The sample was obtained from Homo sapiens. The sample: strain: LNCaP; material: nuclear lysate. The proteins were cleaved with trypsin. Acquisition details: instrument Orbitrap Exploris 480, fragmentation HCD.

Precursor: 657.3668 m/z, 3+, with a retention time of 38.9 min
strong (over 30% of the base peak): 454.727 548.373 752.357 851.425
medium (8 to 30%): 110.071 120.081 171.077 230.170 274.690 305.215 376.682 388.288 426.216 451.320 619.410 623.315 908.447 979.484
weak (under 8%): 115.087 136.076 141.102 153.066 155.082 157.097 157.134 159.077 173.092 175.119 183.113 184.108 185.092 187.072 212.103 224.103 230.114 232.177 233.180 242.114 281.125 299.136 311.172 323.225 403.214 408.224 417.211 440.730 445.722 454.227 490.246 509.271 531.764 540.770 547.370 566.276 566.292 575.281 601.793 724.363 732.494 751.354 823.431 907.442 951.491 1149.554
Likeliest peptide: [TMTpro]-CTGGEVGATSALAPK[TMTpro] (confidence 99%)
Modified residues: a TMTpro tag on the N-terminus and a TMTpro tag on K15; Formula: C72[13C]14H146N18[15N]4O27S; Theoretical neutral mass: 1969.0800 Da; Precursor mass error: -0.7 ppm; Share of listed intensity explained: 64%; Backbone bonds with an ion: 12 of 14; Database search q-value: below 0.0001; Source protein: Large ribosomal subunit protein uL11 (RPL12, P30050); Position in protein: 17-31; Taxon: Homo sapiens; Observed mass: 1969.079 Da; Order not shown by the fragments: T9-A11
Peak assignments: internal-AT-H2O (155.082); internal-VG (157.097); internal-TG (159.077); internal-AT (173.092); internal-GE (187.072); internal-GAT-H2O (212.103); internal-GAT (230.114); y2^2+ (274.690); tag ion (305.215); b1 (408.224); y1 (451.320); b2 (509.271); y2 (548.373); b3 (566.292); y3 (619.410); b4 (623.315); a5 (724.363); y4 (732.494); b5 (752.357); a6 (823.431); b6 (851.425); b7 (908.447); a8 (951.491); b8 (979.484); b10-H2O (1149.554)